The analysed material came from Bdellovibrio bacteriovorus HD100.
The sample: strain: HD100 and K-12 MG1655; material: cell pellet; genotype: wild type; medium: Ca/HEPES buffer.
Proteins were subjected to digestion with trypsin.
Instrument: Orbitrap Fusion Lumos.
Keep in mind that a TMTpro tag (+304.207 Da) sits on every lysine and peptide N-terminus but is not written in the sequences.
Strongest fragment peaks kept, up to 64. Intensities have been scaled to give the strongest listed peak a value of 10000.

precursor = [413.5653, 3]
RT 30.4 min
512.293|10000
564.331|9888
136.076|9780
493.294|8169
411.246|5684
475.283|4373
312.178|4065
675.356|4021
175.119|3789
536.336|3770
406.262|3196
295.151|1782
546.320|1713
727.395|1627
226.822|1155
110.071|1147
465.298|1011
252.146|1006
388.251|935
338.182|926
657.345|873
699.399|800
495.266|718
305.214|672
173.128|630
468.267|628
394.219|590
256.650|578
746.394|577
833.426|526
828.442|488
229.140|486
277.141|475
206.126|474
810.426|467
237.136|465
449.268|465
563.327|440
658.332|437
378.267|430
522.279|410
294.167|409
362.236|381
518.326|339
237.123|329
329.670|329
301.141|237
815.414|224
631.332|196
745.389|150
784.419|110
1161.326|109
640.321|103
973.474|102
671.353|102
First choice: TSAYTVHR
ID confidence: firm
Modified residues: only the fixed ones
Mass error: +0.1 ppm
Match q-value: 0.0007
Protein: Acetyl-CoA acyltransferase (Bd1835, Q6MM13)
Species: Bdellovibrio bacteriovorus
Order not fixed by the main ion series: none
Explained peaks:
175.119: y1
312.178: y2
411.246: y3
206.126: y3^2
512.293: y4
256.650: y4^2
675.356: y5
338.182: y5^2
746.394: y6
833.426: y7
406.262: b1
493.294: b2
564.331: b3
727.395: b4
828.442: b5
294.167: y2-H2O
295.151: y2-NH3
394.219: y3-NH3
495.266: y4-NH3
657.345: y5-H2O
658.332: y5-NH3
329.670: y5-NH3^2
815.414: y7-H2O
475.283: b2-H2O
546.320: b3-H2O
810.426: b5-H2O
378.267: a1
465.298: a2
536.336: a3
699.399: a4
237.136: internal VH
110.071: H immonium
136.076: Y immonium
305.214: whole tag